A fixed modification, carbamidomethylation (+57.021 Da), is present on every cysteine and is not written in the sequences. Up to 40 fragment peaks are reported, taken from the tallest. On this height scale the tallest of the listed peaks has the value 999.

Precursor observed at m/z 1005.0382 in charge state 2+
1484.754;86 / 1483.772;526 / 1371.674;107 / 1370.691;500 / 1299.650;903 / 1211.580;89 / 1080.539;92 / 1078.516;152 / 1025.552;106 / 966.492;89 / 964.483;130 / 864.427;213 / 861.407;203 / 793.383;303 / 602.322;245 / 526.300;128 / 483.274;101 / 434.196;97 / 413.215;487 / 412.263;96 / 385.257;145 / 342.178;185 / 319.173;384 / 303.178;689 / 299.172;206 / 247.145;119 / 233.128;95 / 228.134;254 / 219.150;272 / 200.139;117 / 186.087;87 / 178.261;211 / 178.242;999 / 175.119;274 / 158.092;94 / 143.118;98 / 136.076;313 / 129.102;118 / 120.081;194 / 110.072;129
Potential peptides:
1) NINAIIAPELVGSDALDQR (prob. 99%)
Modified residues: none
Formula: C86H145N25O30
Precursor mass error: +1.5 ppm
Backbone bonds with an ion: 10 of 18
Measured neutral mass: 2008.062 Da
Termini: one end was not made by the enzyme
Order taken from the database: N1-I2, P8-V11, G12-D14, A15-D17
Ion assignments:
1484.754;86 <none> / 1483.772;526 <y14> / 1371.674;107 <none> / 1370.691;500 <y13> / 1299.650;903 <y12> / 1211.580;89 <none> / 1080.539;92 <none> / 1078.516;152 <none> / 1025.552;106 <none> / 966.492;89 <none> / 964.483;130 <none> / 864.427;213 <none> / 861.407;203 <y8> / 793.383;303 <none> / 602.322;245 <y5> / 526.300;128 <b5> / 483.274;101 <none> / 434.196;97 <none> / 413.215;487 <b4> / 412.263;96 <none> / 385.257;145 <none> / 342.178;185 <b3> / 319.173;384 <none> / 303.178;689 <y2> / 299.172;206 <internal INA> / 247.145;119 <none> / 233.128;95 <none> / 228.134;254 <b2> / 219.150;272 <none> / 200.139;117 <a2> / 186.087;87 <internal NA> / 178.261;211 <none> / 178.242;999 <none> / 175.119;274 <y1> / 158.092;94 <y1-17> / 143.118;98 <none> / 136.076;313 <none> / 129.102;118 <none> / 120.081;194 <none> / 110.072;129 <none>

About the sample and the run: organism=Moorella thermoacetica ATCC 39073. Conditions of this sample: strain: ATCC 39073. Peptides were generated by digestion with trypsin. MS instrument: Orbitrap Fusion Lumos | fragmentation: HCD.